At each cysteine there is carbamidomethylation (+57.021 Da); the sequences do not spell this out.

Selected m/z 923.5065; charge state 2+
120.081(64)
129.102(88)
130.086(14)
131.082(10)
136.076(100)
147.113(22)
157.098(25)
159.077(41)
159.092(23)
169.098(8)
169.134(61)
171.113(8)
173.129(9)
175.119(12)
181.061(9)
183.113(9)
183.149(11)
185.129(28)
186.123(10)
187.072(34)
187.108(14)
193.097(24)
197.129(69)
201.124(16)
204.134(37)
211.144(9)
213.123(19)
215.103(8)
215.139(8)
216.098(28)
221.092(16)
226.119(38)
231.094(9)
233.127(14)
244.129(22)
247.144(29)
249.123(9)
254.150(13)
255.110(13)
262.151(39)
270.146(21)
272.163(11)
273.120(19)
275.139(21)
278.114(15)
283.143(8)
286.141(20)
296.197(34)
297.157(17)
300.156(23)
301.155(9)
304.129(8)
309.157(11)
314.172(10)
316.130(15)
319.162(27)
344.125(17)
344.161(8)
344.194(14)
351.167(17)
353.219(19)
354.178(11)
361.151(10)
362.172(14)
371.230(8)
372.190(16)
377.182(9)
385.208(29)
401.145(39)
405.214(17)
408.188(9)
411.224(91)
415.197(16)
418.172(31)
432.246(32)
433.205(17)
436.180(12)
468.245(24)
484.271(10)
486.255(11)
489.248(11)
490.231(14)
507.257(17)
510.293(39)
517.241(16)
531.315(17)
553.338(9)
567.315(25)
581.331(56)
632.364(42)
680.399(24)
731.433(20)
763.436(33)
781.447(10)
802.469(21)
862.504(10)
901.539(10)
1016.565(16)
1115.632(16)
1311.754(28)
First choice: GVSAGYPVVDVAVTVLDGK
P(correct): 99%
Elemental formula: C83H136N20O27 | Mass error: +5.5 ppm | Intensity explained: 46% | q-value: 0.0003 | Source protein: Elongation factor G (TDE_0947, Q73P52) | Location: 544-562 | Species: Treponema denticola | Precursor neutral mass: 1844.998 Da | Order not shown by the fragments: G1-V2, A4-G5, P7-V8
Matched peaks:
147.113	y(1)
204.134	y(2)
319.162	y(3)
432.246	y(4)
531.315	y(5)
632.364	y(6)
731.433	y(7)
802.469	y(8)
901.539	y(9)
1016.565	y(10)
1115.632	y(11)
1311.754	y(13)
157.098	b(2)
244.129	b(3)
372.190	b(5)
130.086	y(1)-NH3
186.123	y(2)-H2O
187.108	y(2)-NH3
301.155	y(3)-H2O
226.119	b(3)-H2O
297.157	b(4)-H2O
354.178	b(5)-H2O
517.241	b(6)-H2O
129.102	a(2)
344.194	a(5)
216.098	internal SAG
254.150	internal AVT-H2O
272.163	internal AVT
286.141	internal DVA
296.197	internal PVV
314.172	internal VVD
371.230	internal VAVT
385.208	internal VDVA
411.224	internal PVVD
510.293	internal PVVDV
581.331	internal PVVDVA
136.076	imm(Y)

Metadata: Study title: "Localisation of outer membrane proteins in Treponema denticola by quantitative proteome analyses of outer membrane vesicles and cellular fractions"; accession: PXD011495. The sample was taken from Treponema denticola ATCC 35405. Sample conditions: strain: ATCC 35405. Protease: trypsin. The measurements used Q Exactive as the mass spectrometer and HCD for fragmentation.